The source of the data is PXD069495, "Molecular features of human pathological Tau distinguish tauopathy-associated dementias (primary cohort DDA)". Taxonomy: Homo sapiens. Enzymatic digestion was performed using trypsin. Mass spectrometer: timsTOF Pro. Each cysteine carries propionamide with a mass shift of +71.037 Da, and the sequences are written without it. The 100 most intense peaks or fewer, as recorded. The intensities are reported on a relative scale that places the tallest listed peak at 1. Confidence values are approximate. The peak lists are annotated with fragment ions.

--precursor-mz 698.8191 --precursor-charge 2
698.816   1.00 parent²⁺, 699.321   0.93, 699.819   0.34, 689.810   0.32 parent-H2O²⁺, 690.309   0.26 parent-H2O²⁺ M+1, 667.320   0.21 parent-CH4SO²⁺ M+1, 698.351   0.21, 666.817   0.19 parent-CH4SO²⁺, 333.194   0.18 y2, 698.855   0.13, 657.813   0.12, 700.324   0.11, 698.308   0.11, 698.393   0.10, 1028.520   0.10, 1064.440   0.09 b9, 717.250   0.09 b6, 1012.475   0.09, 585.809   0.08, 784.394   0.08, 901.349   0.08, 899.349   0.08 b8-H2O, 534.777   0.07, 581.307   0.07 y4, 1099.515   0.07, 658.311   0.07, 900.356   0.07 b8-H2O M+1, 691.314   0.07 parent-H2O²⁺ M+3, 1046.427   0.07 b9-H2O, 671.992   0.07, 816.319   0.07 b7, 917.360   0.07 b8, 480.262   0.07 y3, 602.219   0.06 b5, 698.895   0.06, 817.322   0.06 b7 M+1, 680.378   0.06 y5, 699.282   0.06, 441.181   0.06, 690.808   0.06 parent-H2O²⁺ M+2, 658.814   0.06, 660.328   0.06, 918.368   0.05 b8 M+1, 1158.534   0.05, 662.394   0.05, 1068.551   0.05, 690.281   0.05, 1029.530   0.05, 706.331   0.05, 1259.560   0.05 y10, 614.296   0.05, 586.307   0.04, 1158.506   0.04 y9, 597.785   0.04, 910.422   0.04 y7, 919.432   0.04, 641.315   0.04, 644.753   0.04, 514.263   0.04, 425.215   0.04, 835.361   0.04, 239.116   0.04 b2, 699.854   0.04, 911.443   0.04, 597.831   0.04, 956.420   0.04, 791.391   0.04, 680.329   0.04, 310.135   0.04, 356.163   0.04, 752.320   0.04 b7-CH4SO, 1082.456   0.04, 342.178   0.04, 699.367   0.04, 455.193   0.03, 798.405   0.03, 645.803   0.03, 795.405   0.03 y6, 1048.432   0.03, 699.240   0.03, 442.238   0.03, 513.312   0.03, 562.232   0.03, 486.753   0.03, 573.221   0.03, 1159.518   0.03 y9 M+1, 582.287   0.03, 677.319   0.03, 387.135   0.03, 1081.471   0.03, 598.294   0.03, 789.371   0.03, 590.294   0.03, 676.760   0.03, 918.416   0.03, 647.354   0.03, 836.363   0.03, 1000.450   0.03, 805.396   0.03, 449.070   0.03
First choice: HTM[+15.9949]TDDVTFWK (almost certain, 99%)
Elemental formula: C62H89N15O20S
Share of listed intensity explained: 42%
Bonds covered: 8 of 10
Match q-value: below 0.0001
Neutral mass: 1395.624 Da
Order not shown by the fragments: M3-T4, W10-K11